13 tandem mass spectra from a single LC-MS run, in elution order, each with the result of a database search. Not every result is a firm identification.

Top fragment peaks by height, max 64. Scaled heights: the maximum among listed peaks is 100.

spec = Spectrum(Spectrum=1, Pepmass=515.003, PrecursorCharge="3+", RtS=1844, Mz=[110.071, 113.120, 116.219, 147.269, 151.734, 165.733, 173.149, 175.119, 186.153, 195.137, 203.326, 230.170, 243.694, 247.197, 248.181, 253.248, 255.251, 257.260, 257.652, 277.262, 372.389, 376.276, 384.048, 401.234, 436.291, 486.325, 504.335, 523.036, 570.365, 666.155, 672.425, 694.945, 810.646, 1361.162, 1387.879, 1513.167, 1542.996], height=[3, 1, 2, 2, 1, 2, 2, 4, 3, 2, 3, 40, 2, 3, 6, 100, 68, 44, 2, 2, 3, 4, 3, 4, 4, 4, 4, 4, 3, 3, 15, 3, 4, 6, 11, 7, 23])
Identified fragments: 376.276: y1 +K(+229.16) | 504.335: y2 +Q | 672.425: y4 +PA | 401.234: b2 +(+229.16)-GN | 436.291: b4 2+ +LK(+229.16) | 486.325: a3 | 1542.996: p | 230.170: whole tag
Top hit: (+229.16)-GNLK(+229.16)PAQK(+229.16)
Probability: 0.80
Not ruled out: none of these (0.20)

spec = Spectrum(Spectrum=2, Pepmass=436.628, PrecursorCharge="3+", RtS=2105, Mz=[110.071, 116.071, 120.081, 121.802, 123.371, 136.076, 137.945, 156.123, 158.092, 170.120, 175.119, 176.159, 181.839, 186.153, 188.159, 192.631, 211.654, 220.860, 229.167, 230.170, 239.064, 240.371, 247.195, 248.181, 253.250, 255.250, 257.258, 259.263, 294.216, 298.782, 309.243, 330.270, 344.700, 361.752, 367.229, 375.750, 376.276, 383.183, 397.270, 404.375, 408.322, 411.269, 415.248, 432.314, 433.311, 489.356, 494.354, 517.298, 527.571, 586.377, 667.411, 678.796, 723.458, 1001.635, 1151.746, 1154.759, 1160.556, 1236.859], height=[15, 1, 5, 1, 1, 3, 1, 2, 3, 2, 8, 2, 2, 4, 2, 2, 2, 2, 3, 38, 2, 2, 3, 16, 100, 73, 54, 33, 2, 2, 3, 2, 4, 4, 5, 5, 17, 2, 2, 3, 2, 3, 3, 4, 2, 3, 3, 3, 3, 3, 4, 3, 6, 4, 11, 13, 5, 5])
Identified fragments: nothing assigned
Top hit: unknown

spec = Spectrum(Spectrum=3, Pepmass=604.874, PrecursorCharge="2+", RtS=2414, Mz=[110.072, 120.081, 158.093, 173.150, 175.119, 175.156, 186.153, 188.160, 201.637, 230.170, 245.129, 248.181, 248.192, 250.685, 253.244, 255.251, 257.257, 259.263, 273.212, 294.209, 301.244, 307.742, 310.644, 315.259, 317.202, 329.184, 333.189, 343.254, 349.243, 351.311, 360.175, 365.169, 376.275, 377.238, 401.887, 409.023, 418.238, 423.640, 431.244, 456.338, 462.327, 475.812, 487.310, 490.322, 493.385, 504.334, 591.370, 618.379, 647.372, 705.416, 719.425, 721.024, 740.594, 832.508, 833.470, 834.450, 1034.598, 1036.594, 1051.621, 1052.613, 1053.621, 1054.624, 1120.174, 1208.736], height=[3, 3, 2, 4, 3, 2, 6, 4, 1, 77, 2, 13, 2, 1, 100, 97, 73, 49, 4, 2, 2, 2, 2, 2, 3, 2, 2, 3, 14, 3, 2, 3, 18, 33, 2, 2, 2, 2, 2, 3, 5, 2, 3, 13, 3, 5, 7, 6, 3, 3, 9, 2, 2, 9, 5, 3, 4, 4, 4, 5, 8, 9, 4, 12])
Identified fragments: nothing assigned
Top hit: unidentified

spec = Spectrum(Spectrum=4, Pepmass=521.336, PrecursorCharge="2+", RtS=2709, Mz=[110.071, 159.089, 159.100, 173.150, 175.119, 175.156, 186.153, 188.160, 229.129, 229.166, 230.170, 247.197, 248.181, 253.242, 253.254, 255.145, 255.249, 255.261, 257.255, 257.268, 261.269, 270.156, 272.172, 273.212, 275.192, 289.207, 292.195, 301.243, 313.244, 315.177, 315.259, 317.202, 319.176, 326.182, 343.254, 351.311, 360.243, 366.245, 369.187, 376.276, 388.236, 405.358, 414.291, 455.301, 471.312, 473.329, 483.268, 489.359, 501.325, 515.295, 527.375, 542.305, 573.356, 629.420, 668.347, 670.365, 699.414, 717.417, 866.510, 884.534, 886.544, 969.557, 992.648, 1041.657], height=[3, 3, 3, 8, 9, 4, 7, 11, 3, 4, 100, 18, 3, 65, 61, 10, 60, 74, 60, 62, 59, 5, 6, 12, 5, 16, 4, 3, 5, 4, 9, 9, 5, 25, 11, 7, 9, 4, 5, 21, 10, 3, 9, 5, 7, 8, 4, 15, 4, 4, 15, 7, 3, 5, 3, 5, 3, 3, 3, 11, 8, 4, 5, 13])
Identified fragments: nothing assigned
Top hit: no peptide assigned

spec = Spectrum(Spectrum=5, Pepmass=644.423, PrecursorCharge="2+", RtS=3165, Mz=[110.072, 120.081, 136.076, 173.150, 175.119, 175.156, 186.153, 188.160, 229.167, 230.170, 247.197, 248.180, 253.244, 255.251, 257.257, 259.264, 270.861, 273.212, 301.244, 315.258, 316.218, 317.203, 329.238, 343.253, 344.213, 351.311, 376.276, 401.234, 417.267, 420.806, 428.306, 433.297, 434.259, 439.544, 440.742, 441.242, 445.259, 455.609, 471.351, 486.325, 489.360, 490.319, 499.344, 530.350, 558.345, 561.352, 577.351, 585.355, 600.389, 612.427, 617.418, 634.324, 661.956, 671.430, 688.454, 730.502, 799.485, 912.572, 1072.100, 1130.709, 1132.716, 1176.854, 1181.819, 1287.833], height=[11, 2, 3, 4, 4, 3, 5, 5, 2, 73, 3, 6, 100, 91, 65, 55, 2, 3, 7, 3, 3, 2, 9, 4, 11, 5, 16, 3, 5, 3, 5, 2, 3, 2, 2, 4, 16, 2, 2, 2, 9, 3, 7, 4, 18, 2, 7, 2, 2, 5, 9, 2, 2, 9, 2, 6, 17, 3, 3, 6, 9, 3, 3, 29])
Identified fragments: 376.276: y1 +K(+229.16) | 489.360: y2 +I | 617.418: y3 +Q | 730.502: y4 +L | 344.213: b1 +(+229.16)-N | 445.259: b2 +T | 558.345: b3 +L | 671.430: b4 +L | 799.485: b5 +Q | 912.572: b6 +I | 471.351: y2-H2O | 600.389: y3-NH3 | 316.218: a1 | 417.267: a2 | 530.350: a3 | 1287.833: p | 230.170: whole tag
Top hit: (+229.16)-NTLLQIK(+229.16)
Probability: 0.90
PTMs: a TMT 6/10/11-plex tag on the N-terminus and a TMT 6/10/11-plex tag on K7 | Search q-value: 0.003

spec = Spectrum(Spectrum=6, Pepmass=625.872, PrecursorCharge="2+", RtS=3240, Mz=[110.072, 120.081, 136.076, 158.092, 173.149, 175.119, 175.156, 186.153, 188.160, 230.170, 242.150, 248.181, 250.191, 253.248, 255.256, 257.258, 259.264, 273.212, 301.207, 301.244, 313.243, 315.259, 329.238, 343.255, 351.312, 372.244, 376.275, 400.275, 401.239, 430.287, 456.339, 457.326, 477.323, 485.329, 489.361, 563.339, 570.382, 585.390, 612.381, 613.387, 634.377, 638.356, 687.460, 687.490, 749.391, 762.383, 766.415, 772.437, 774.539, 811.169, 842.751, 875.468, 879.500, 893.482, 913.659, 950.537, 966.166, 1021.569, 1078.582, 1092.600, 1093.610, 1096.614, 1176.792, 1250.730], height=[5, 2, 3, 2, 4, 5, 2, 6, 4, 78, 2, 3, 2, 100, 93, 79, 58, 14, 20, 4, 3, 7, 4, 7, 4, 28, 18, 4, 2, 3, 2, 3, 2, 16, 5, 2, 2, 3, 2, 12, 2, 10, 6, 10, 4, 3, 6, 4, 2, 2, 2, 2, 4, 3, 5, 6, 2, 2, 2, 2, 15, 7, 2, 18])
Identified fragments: 376.275: y1 +K[+229.1629] | 489.361: y2 +L | 638.356: y3 +C[+45.9877] | 766.415: y4 +Q | 879.500: y5 +I | 950.537: y6 +A | 301.207: b1 +[+229.1629]-A | 372.244: b2 +A | 485.329: b3 +I | 613.387: b4 +Q | 762.383: b5 +C[+45.9877] | 875.468: b6 +L | 749.391: y4-NH3 | 273.212: a1 | 585.390: a4 | 1250.730: p | 230.170: whole tag
Top hit: [+229.1629]-AAIQC[+45.9877]LK[+229.1629]
Probability: 0.90

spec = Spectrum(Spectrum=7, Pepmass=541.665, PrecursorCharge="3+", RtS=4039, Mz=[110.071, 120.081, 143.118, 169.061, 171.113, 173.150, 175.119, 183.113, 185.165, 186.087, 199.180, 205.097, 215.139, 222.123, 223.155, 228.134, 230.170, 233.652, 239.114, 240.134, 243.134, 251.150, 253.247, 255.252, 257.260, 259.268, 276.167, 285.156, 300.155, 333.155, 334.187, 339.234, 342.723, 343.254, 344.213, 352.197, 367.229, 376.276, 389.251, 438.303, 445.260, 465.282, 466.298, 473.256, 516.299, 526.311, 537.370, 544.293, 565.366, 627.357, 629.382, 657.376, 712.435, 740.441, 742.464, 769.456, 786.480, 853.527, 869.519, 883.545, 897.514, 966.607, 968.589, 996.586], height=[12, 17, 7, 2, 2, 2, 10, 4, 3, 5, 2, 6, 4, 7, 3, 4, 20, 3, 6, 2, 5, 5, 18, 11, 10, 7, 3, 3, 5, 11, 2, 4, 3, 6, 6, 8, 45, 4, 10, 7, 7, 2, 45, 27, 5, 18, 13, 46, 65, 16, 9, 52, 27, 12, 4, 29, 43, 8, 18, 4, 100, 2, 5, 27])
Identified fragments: 175.119: y1 +R | 276.167: y2 +T | 389.251: y3 +L | 526.311: y4 +H | 627.357: y5 +T | 740.441: y6 +L | 853.527: y7 +L | 966.607: y8 +L | 344.213: b1 +(+229.16)-N | 473.256: b2 +E | 544.293: b3 +A | 657.376: b4 +L | 883.545: b6 +LL | 445.260: a2 | 516.299: a3 | 629.382: a4 | 334.187: internal LTH-H2O | 352.197: internal LTH | 465.282: internal LLTH | 110.071: Imm-H | 230.170: whole tag
Top hit: (+229.16)-NEALLLLTHLTR
Probability: 0.99
PTMs: a TMT 6/10/11-plex tag on the N-terminus | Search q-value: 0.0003

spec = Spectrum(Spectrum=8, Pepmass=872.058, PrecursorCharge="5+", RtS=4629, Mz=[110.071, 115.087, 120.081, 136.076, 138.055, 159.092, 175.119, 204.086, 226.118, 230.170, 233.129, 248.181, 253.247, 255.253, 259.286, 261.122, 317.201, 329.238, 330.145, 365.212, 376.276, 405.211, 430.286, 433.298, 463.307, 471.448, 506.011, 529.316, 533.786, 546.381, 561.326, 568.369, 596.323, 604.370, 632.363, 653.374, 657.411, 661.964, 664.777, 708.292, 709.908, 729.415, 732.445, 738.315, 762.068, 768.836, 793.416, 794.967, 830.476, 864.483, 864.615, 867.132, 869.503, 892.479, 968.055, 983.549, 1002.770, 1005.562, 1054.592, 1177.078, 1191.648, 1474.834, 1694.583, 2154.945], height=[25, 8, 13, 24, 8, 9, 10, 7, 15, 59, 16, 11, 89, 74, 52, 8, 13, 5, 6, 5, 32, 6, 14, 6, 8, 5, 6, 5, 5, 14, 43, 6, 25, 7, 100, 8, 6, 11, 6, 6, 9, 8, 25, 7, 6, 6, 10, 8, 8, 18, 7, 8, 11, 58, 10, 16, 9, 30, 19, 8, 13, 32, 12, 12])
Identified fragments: 376.276: y1 +K(+229.16) | 546.381: y3 +GI | 732.445: y5 +GE | 869.503: y6 +H | 983.549: y7 +N | 1054.592: y8 +A | 1191.648: y9 +H | 596.323: y9 2+ | 1474.834: y12 +GLI | 968.055: y16 2+ | 317.201: b1 +(+229.16)-S | 430.286: b2 +L | 561.326: b3 +M | 632.363: b4 +A | 729.415: b5 +P | 892.479: b6 +Y | 1005.562: b7 +L | 657.411: y4-H2O | 604.370: a4 | 864.483: a6 | 226.118: internal PQ | 233.129: internal PY-CO | 261.122: internal PY | 405.211: internal GALY | 110.071: Imm-H | 136.076: Imm-Y | 230.170: whole tag
Top hit: (+229.16)-SLMAPYLPQGGTGGGGSPYSEGGALYALGLIHANHGEGIK(+229.16)
Probability: 0.90
PTMs: a TMT 6/10/11-plex tag on the N-terminus and a TMT 6/10/11-plex tag on K40 | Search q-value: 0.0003

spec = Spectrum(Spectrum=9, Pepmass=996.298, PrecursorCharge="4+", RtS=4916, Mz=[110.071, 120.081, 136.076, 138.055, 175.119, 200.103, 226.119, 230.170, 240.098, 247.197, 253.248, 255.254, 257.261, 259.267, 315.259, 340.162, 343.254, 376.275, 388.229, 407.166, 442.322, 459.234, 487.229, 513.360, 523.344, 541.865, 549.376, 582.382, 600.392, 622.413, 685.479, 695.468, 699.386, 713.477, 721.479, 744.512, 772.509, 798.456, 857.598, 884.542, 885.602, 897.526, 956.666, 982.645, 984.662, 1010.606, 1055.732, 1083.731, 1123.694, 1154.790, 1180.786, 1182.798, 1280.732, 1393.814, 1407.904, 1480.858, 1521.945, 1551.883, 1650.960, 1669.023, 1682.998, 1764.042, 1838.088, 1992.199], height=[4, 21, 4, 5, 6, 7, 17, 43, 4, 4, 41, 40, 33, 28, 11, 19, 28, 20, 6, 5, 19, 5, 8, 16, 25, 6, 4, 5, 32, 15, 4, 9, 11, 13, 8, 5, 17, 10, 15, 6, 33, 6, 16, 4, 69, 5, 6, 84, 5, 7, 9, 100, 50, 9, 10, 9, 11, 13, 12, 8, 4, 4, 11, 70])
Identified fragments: nothing assigned
Top hit: no peptide assigned

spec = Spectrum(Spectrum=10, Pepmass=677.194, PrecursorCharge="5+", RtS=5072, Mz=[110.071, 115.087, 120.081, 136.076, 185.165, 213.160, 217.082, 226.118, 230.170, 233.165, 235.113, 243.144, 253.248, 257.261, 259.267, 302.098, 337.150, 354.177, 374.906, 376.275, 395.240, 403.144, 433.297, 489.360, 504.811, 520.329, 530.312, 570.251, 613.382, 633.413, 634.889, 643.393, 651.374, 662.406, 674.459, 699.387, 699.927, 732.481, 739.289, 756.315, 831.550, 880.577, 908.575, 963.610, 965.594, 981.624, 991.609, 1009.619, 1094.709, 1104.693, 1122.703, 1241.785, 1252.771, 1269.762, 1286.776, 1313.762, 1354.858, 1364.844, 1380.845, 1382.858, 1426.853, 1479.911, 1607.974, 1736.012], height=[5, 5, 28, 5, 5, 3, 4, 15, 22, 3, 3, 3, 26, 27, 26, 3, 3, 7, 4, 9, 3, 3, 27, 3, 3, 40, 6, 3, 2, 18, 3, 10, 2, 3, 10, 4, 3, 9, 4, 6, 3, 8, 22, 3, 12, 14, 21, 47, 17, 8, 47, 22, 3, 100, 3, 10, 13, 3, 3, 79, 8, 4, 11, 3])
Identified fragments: 376.275: y1 +K[+229.1629] | 433.297: y2 +G | 520.329: y3 +S | 633.413: y4 +L | 732.481: y5 +V | 831.550: y6 +V | 674.459: b2 +[+229.1629]-SK[+229.1629] | 120.081: Imm-F | 230.170: whole tag
Top hit: [+229.1629]-SK[+229.1629]PRTLFLPQC[+45.9877]TDADFILVVLSGK[+229.1629]
Probability: 0.90

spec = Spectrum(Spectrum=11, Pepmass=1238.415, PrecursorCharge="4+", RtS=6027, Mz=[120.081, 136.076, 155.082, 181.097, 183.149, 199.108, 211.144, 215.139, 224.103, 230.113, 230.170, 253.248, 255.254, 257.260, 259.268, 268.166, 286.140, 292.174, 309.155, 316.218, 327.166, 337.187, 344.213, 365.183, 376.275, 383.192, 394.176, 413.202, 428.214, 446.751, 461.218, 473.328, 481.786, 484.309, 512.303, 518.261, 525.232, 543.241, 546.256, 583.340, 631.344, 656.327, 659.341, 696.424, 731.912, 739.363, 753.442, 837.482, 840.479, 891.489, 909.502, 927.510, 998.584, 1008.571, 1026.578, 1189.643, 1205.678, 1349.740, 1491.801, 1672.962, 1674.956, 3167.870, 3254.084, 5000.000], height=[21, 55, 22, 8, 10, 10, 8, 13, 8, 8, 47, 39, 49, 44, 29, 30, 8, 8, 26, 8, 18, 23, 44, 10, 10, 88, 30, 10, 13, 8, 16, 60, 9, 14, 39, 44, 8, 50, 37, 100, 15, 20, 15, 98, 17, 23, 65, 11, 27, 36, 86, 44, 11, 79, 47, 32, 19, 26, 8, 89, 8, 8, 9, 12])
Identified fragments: 376.275: y1 +K[+229.1629] | 473.328: y2 +P | 1205.678: y6 | 1349.740: y8 +GS | 731.912: y9 2+ +L | 1672.962: y11 +PI | 344.213: b1 +[+229.1629]-N | 512.303: b3 +PA | 583.340: b4 +A | 696.424: b5 +L | 753.442: b6 +G | 840.479: b7 +S | 927.510: b8 +S | 1026.578: b9 +V | 1189.643: b10 +Y | 909.502: b8-H2O | 1008.571: b9-H2O | 316.218: a1 | 484.309: a3 | 998.584: a9 | 155.082: internal PG | 181.097: internal PT-H2O | 183.149: internal IP-CO | 199.108: internal PT | 211.144: internal IP | 215.139: internal LT | 230.113: internal TQ | 268.166: internal PGL | 286.140: internal GLD | 309.155: internal PTQ-H2O | 327.166: internal PTQ | 383.192: internal PGLD | 428.214: internal PTQT | 543.241: internal PTQTD | 546.256: internal PGLDY | 656.327: internal PTQTDL | 659.341: internal PGLDYI | 120.081: Imm-F | 136.076: Imm-Y | 230.170: whole tag
Top hit: [+229.1629]-NPAALGSSVYFTAPGLDYIPTQTDLTIEIPILGSPC[+45.9877]K[+229.1629]EPK[+229.1629]
Probability: 0.90

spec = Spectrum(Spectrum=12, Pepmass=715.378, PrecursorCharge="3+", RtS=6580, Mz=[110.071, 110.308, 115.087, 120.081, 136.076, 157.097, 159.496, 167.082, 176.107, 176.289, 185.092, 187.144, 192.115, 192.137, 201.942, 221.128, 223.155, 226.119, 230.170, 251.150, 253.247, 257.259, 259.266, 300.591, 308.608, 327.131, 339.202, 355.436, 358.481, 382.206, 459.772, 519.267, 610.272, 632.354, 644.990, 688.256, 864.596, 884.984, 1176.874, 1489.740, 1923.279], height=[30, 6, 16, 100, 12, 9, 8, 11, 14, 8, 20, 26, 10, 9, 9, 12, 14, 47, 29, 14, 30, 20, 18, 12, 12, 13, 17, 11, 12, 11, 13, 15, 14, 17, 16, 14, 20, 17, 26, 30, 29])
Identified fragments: nothing assigned
Top hit: unknown

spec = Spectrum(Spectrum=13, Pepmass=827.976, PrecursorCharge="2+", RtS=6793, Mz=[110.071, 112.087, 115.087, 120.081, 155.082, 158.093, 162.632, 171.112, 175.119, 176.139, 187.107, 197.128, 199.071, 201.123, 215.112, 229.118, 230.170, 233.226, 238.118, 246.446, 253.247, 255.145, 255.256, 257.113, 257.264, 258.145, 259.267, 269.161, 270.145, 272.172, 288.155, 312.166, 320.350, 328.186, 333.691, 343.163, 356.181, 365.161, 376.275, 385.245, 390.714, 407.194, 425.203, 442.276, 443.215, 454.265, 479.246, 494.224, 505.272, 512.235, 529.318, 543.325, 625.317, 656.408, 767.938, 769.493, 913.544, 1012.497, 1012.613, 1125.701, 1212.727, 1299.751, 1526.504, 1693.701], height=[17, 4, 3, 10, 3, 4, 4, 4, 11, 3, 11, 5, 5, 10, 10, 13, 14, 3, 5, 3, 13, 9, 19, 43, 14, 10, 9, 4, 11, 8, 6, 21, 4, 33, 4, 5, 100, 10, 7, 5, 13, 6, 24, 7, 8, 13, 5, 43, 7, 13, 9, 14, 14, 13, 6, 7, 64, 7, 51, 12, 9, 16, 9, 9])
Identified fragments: nothing assigned
Top hit: no peptide assigned

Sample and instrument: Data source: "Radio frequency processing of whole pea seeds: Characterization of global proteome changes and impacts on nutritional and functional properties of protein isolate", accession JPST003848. The material is from Lathyrus oleraceus subsp. oleraceus. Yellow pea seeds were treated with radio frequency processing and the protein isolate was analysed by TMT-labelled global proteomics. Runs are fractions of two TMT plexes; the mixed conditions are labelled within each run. Recorded for this sample: material: seed protein isolate. Enzyme: trypsin. For these measurements the instrument was Q Exactive.